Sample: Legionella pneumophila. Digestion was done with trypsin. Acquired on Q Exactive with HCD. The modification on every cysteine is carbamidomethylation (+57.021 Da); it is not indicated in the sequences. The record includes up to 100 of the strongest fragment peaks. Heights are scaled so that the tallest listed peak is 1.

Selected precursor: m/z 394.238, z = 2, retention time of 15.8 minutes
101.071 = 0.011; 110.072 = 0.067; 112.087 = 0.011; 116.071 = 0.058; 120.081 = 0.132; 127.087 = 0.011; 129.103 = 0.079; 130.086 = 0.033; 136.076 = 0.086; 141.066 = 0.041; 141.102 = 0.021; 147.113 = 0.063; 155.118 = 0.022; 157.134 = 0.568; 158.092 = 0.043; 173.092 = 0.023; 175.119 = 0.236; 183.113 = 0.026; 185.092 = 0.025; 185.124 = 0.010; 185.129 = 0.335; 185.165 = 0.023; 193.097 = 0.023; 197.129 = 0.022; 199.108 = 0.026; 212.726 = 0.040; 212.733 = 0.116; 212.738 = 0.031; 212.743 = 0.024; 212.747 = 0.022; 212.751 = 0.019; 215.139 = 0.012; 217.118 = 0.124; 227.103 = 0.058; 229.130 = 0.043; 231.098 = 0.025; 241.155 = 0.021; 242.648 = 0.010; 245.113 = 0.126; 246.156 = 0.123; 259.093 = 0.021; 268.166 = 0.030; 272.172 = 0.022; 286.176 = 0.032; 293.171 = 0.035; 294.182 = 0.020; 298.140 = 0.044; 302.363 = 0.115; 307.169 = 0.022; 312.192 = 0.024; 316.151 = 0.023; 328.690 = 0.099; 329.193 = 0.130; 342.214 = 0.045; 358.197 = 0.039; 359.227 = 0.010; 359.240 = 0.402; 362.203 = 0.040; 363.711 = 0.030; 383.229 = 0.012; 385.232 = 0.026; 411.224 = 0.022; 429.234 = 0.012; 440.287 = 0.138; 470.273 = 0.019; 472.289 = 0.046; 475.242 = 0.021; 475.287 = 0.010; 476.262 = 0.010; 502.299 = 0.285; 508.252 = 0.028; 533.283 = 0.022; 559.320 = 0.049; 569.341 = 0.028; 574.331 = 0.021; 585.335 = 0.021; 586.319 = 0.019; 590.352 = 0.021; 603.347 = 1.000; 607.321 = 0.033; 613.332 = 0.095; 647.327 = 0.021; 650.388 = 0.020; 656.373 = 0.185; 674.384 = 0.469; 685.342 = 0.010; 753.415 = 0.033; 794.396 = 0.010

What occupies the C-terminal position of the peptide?
Arginine (R)

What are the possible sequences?
LATE[Methyl]IAR (prob. 90%)

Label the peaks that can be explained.
603.35 y5; 157.13 a2; 674.38 y6; 359.24 y3; 185.13 b2; 502.30 y4; 175.12 y1; 656.37 y6-H2O; 245.11 internal TE[Methyl]; 217.12 internal TE[Methyl]-CO; 246.16 y2; 328.69 y6-H2O++; 227.10 internal TE[Methyl]-H2O; 342.21 y3-NH3; 298.14 internal ATE[Methyl]-H2O; 158.09 y1-NH3; 229.13 y2-NH3; 358.20 internal TE[Methyl]I; 293.17 y5-H2O++; 286.18 b3; 268.17 b3-H2O; 385.23 precursor-H2O++; 173.09 internal AT; 316.15 internal ATE[Methyl]; 411.22 b4-H2O; 585.34 y5-H2O; 586.32 y5-NH3; 429.23 b4; 112.09 immonium R-NH3; 242.65 y4-H2O++

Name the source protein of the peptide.
Large ribosomal subunit protein uL13 (rplM, Q5ZS12), residues 28 to 34.